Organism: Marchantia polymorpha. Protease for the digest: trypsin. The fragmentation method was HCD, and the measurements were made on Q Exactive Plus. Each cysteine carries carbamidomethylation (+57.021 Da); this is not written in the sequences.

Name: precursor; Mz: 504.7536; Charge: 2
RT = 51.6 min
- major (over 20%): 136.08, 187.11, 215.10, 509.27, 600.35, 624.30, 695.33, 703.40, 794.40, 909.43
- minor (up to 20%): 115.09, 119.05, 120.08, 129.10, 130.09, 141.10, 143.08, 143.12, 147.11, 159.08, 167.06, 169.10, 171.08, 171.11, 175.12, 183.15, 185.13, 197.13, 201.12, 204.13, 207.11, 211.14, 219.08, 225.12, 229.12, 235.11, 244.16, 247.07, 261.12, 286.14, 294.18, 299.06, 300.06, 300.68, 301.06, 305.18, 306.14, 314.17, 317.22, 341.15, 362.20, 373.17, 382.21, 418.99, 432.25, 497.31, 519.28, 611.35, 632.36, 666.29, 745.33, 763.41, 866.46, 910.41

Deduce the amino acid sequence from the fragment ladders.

The precursor appears at m/z 504.7536 with charge 2+; its neutral mass is 1007.493 Da.

We read the y series from the C-terminus, starting from water plus a proton (19.018):
y1 147.11: +128.09 = K
y2 204.13: +57.02 = G
y3 305.18: +101.05 = T
y4 362.20: +57.02 = G
y5 509.27: +147.07 = F
y6 624.30: +115.03 = D
y7 695.33: +71.03 = A
y8 794.40: +99.07 = V
y9 909.43: +115.03 = D
Mass difference, last y ion to MH+: 99.07 = V

For the b series, read from the N-terminus and start from a proton (1.007):
b2 215.10: +214.09 = tentatively D + V, order unknown
b3 314.17: +99.07 = V

The matched peptide is VDVADFGTGK, calculated mass 1007.492 Da.

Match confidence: very strong, 99%
Peak labels: [(120.08, "F immonium"), (129.10, "y1-18"), (130.09, "y1-17"), (147.11, "y1"), (187.11, "a2"), (204.13, "y2"), (215.10, "b2"), (286.14, "internal DVA"), (305.18, "y3"), (306.14, "internal FGT"), (314.17, "b3"), (362.20, "y4"), (509.27, "y5"), (624.30, "y6"), (695.33, "y7"), (794.40, "y8"), (909.43, "y9")]